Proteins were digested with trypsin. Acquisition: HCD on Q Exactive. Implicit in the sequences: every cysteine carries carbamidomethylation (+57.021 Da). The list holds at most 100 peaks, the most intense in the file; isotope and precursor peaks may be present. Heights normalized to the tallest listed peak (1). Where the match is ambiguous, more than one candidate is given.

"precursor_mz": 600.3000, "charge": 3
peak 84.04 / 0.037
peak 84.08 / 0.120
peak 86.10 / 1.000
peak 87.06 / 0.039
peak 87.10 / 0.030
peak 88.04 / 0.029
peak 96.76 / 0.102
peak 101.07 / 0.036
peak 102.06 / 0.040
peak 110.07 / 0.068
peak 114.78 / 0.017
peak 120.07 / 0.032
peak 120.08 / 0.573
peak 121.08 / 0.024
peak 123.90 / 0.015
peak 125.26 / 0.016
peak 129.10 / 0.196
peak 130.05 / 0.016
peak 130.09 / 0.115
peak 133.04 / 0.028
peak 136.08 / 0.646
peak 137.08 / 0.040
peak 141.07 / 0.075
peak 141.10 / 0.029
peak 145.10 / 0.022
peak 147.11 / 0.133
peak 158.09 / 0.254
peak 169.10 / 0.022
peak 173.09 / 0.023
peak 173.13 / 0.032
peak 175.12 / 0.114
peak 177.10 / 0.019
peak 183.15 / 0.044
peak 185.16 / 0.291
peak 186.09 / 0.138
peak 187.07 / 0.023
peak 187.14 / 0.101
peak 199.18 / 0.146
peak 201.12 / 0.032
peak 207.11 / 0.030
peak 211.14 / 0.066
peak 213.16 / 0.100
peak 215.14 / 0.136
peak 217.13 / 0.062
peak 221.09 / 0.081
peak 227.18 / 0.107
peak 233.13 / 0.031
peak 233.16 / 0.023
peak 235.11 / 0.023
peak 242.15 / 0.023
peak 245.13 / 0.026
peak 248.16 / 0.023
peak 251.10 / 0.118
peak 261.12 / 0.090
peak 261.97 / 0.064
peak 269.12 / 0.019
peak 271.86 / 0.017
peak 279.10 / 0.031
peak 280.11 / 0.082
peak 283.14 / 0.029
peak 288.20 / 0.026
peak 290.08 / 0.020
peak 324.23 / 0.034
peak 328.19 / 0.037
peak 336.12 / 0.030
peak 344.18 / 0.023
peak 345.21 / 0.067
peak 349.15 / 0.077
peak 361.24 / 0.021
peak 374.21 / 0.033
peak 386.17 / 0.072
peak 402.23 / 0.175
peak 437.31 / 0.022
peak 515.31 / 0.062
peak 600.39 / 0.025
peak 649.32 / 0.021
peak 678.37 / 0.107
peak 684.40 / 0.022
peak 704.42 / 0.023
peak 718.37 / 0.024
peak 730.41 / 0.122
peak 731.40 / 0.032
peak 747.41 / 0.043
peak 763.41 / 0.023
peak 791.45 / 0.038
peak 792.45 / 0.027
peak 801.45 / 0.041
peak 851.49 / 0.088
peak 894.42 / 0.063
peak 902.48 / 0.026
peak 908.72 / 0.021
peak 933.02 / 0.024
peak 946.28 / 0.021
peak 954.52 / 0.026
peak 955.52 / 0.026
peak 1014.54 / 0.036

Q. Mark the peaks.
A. 84.04 [Imm-Q-NH3], 84.08 [Imm-K-NH3], 86.10 [Imm-L/I], 87.10 [Imm-L/I isotope], 88.04 [Imm-D], 101.07 [Imm-Q], 120.08 [Imm-F], 121.08 [Imm-F isotope], 129.10 [y1-H2O], 130.09 [y1-NH3], 136.08 [Imm-Y], 137.08 [Imm-Y isotope], 145.10 [int TA-CO], 147.11 [y1], 173.09 [int TA], 185.16 [a2], 207.11 [int SF-CO], 213.16 [b2], 221.09 [int YG], 235.11 [int SF], 242.15 [int QL], 248.16 [y2], 251.10 [int DY-CO], 279.10 [int DY], 328.19 [b3], 336.12 [int DYG], 345.21 [y3], 402.23 [y4], 515.31 [y5], 730.41 [y7], 801.45 [y8], 902.48 [y9]

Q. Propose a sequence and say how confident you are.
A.
1. IVDYGDSFTASQLGPTK [0.99]

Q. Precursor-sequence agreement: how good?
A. Error -0.2 ppm vs. calculated m/z 600.3001.

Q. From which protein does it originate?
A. DM10 domain-containing protein (TRIADDRAFT_51403, B3RIX3, Trichoplax adhaerens), residues 77 to 93.

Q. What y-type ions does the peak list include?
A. y1, y2, y3, y4, y5, y7, y8 and y9.

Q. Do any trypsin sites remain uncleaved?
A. No site was missed.